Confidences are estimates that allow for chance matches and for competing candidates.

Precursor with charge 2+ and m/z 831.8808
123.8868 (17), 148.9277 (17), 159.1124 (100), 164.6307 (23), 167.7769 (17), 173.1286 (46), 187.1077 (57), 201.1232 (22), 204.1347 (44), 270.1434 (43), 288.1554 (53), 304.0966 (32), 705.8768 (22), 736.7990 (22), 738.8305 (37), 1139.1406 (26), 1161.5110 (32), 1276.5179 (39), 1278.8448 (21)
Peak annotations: y2 204.1347 | y11 1161.5110 | y14^2+ 738.8305 | b2 187.1077 | b3 288.1554 | b3-H2O 270.1434 | a2 159.1124 | int VT-CO 173.1286 | int VT 201.1232
Shortlist: {"SVTVDGC(cam)TSHTGAWGK": "fairly high"}
PTMs: carbamidomethylation on C7; Calculated mass: 1661.7468 Da; Error: +0.2 ppm; Explained intensity: 65%; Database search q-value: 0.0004; Source protein: Collagen alpha-1(I) chain (COL1A1, P02452); Position in protein: 1409-1424; Organism: Homo sapiens; Precursor neutral mass: 1661.747 Da; Termini: one end was not made by the enzyme; Residues the ladder does not order: S1-V2, V4-D5, G6-W14, G15-K16

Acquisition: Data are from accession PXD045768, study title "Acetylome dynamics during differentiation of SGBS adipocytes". Sampled organism(s): Homo sapiens. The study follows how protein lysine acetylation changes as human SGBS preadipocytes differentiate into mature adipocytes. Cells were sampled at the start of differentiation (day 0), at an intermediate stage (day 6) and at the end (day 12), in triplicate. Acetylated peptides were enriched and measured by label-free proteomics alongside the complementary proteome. Experimental condition: strain: SGBS; material: differentiating adipocytes (cells); treatment: adipogenic differentiation; extract: acetyl-lysine immunoaffinity enriched peptides. Enzyme used for proteolysis: trypsin. The data come from Q Exactive HF.